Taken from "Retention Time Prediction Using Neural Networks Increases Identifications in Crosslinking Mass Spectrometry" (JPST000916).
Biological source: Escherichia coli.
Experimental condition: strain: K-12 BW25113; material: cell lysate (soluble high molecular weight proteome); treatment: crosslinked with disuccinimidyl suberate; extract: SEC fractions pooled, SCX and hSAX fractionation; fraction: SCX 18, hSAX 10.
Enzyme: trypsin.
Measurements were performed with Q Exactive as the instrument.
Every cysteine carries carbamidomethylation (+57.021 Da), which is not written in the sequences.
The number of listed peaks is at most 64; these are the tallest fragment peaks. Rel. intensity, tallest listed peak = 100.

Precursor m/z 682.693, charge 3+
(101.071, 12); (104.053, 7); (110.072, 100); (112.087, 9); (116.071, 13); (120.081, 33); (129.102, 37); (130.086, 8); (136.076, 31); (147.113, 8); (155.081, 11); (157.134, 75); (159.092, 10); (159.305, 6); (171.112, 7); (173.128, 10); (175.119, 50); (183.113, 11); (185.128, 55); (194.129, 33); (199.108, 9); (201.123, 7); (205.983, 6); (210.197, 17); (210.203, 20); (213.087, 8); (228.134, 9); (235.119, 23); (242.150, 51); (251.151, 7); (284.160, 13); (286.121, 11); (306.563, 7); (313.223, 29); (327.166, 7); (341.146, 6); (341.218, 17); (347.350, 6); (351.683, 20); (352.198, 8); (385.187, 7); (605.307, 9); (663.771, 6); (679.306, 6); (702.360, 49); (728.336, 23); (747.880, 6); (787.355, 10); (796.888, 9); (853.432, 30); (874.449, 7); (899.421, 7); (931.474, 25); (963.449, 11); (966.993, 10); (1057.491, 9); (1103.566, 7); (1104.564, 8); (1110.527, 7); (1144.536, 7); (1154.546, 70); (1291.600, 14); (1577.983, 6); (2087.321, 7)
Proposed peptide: LAGVISTIHPTLDYAGFDR
Est. probability: 0.99
Modified residues: none; Molecular formula: C93H144N24O28; Monoisotopic mass: 2045.0582 Da; Bond coverage: 10 of 18; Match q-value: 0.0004; Protein: Fatty acid oxidation complex subunit alpha (fadB, P21177); Location: 374-392; Species: Escherichia coli
Ion assignments:
imm H	110.072
imm R-NH3	112.087
imm F	120.081
imm Y	136.076
a2	157.134
PT-CO internal	171.112
IS-CO internal	173.128
y1	175.119
IS-H2O internal	183.113
b2	185.128
PT internal	199.108
IS internal	201.123
AGV internal	228.134
HP internal	235.119
b3	242.150
IH internal	251.151
a4	313.223
b4	341.218
TIH internal	352.198
y6	728.336
y14²⁺	796.888
y15²⁺	853.432
y17²⁺	931.474
y18²⁺	966.993
y9	1057.491
y10	1154.546
y11	1291.600